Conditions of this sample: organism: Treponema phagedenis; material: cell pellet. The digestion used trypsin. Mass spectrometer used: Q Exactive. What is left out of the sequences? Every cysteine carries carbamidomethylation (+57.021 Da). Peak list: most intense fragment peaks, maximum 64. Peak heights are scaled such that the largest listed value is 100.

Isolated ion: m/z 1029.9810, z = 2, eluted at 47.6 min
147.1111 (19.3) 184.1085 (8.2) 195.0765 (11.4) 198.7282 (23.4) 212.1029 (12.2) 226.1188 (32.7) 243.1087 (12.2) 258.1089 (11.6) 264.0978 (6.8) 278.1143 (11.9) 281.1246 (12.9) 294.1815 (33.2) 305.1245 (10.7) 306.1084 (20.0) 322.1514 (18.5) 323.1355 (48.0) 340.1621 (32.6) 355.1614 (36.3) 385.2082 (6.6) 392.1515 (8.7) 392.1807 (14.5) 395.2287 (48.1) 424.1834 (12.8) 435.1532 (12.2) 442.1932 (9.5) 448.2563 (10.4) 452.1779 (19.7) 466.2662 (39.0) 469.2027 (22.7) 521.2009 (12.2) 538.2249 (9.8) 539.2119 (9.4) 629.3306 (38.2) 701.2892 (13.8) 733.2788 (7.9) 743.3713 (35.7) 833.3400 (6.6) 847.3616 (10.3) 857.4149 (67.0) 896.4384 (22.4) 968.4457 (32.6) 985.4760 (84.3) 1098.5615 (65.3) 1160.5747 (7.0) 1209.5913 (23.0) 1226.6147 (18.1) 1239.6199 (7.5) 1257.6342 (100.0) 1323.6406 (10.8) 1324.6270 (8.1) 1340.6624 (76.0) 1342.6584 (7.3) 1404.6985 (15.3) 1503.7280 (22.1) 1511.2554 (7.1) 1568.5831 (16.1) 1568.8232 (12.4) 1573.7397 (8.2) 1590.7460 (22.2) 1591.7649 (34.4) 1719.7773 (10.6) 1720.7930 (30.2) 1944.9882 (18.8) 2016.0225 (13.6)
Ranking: {"NPQESYNQLQNNYATFK": 0.99}
Modifications: none; Calculated monoisotopic mass: 2057.9443 Da; Error: +1.5 ppm; Intensity explained: 68%; Bond coverage: 15 of 16; Protein match: ABC transporter permease (FUT82_09550, A0A0B7GY95); Precursor neutral mass: 2057.947 Da; Order taken from the database: N1-P2
Fragment ions: y1 (147.1111), a2 (184.1085), b2-NH3 (195.0765), b2 (212.1029), int. PQ (226.1188), int. NQ (243.1087), int. QE (258.1089), int. YN (278.1143), y2 (294.1815), b3-H2O (322.1514), b3-NH3 (323.1355), b3 (340.1621), int. PQE (355.1614), y3 (395.2287), int. PQES (442.1932), y4-H2O (448.2563), b4-NH3 (452.1779), y4 (466.2662), b4 (469.2027), b5-H2O (538.2249), b5-NH3 (539.2119), y5 (629.3306), b6-H2O (701.2892), y6 (743.3713), b7 (833.3400), y7 (857.4149), y8-NH3 (968.4457), y8 (985.4760), y9 (1098.5615), y10-NH3 (1209.5913), y10 (1226.6147), y11-NH3 (1323.6406), y11 (1340.6624), y12 (1503.7280), y13-NH3 (1573.7397), y13 (1590.7460), y14 (1719.7773)